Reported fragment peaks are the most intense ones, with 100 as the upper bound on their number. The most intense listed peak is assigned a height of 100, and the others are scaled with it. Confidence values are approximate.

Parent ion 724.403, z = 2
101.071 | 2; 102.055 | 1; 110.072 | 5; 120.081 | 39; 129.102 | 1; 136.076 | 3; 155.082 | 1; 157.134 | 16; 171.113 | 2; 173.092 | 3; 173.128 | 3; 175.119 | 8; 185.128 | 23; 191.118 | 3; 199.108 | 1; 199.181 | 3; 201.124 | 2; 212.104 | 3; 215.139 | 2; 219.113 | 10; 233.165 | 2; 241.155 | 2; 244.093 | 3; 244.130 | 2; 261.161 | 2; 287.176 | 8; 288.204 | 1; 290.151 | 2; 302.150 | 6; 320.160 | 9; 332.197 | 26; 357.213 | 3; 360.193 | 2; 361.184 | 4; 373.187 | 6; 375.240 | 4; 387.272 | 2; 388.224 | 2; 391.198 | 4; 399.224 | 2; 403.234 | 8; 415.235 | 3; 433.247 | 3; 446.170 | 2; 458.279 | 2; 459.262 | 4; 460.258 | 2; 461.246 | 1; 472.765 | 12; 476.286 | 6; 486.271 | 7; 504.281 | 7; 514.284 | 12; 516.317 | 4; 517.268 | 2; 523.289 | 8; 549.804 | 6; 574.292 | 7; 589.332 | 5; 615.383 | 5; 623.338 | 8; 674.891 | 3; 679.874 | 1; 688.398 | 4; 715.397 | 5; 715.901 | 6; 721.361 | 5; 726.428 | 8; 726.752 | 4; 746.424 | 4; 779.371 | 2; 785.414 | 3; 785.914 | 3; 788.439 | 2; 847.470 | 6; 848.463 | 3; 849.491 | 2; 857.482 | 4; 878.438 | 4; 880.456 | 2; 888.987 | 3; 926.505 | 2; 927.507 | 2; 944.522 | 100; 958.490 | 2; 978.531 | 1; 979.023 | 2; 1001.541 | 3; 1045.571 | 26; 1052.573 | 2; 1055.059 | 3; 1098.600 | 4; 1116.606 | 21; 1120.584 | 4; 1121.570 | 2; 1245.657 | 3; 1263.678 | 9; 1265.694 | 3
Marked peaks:
m/z 102.055: imm(E)
m/z 120.081: imm(F)
m/z 155.082: int AT-H2O
m/z 157.134: a2+
m/z 171.113: int TP-CO
m/z 173.092: int AT
m/z 175.119: y1+
m/z 185.128: b2+
m/z 191.118: int FA-CO
m/z 199.108: int TP
m/z 219.113: int FA
m/z 233.165: int LF-CO
m/z 261.161: int LF
m/z 288.204: y2+
m/z 302.150: int FAT-H2O
m/z 320.160: int FAT
m/z 332.197: b3+
m/z 375.240: a4+
m/z 387.272: y3+
m/z 403.234: b4+
m/z 415.235: y7-H2O++
m/z 433.247: int LFAT
m/z 472.765: y8++
m/z 476.286: a5+
m/z 486.271: b5-H2O+
m/z 504.281: b5+
m/z 514.284: y9-H2O++
m/z 516.317: y4+
m/z 523.289: y9++
m/z 549.804: y10-H2O++
m/z 615.383: y5+
m/z 623.338: y11-H2O++
m/z 679.874: y12-H2O++
m/z 715.397: p-H2O++
m/z 715.901: p-H2O++ isotope
m/z 746.424: y6+
m/z 847.470: y7+
m/z 926.505: y8-H2O+
m/z 927.507: y8-H2O+ isotope
m/z 944.522: y8+
m/z 1045.571: y9+
m/z 1098.600: y10-H2O+
m/z 1116.606: y10+
m/z 1245.657: y11-H2O+
m/z 1263.678: y11+
Hits:
1. ALFATPTMVEVLR, 0.99
Modifications: none
Calculated mass: 1446.7905 Da
Share of listed intensity explained: 73%
Bond coverage: 11 of 12
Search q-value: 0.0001
Protein match: Sll0837 protein (sll0837, P73762)
Precursor neutral mass: 1446.791 Da

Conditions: Sample species: Synechocystis sp. PCC 6803 substr. GT-S. Sample details: treatment: BS3 chemical cross-linking. Proteolytic enzyme: trypsin. The mass spectrometer used for acquisition was Q Exactive HF.